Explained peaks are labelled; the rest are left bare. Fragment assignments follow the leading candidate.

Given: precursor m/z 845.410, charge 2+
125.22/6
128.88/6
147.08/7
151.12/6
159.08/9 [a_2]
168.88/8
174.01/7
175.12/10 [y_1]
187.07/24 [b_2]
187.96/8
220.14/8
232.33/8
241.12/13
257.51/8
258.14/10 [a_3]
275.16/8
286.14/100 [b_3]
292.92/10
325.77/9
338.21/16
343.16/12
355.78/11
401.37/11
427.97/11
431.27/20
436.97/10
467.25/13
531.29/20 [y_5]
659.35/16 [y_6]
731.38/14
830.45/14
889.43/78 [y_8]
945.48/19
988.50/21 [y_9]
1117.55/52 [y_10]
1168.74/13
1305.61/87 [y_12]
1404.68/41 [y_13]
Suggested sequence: DAVVGMEVTEQGAIDR, probability 99%
Calculated monoisotopic mass: 1688.8039 Da; Cleavages seen: 9 of 15; Precursor neutral mass: 1688.805 Da; Residues whose order the peaks leave open: D1-A2, G5-M6, T9-E10, G12-D15

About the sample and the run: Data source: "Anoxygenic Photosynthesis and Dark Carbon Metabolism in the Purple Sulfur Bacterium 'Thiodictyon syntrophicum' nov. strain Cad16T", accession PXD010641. Sample species: Candidatus Thiodictyon syntrophicum str. Cad16. The sample: strain: Cad16T; genome: GCA_002813775.1; material: cells from in situ dialysis bag culture; medium: autotrophic Pfennig's medium II; setting: Lake Cadagno chemocline, in situ. The proteins were cleaved with trypsin. For these measurements the instrument was Q Exactive and fragmentation was done by HCD.